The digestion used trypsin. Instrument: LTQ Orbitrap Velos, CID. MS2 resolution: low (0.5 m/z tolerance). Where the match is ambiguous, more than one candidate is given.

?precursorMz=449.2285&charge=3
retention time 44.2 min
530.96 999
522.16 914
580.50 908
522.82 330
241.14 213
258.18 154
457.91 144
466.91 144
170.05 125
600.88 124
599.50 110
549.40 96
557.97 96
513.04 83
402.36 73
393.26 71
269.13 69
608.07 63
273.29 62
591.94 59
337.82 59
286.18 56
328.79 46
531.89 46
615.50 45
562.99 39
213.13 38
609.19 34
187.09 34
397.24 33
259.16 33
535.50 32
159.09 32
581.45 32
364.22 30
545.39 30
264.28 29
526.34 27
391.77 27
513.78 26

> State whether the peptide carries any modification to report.
No, there is none to report.

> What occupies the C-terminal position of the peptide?
It is lysine (K).

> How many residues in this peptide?
It contains 10 residues.

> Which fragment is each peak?
y4 545.39
y5²⁺ 337.82
y6²⁺ 402.36
y7²⁺ 466.91
y8²⁺ 530.96
y9²⁺ 580.50
b2 286.18
y7-H2O²⁺ 457.91
a2 258.18

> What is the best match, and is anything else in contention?
WVQEEEERLK
Chance of being right: 99%
Close rivals: none found

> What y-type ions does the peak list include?
y4, y5, y6, y7, y8 and y9.

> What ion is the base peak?
Ion: y8²⁺. m/z: 530.96. Corresponds to the last 8 residues (QEEEERLK), charge 2+.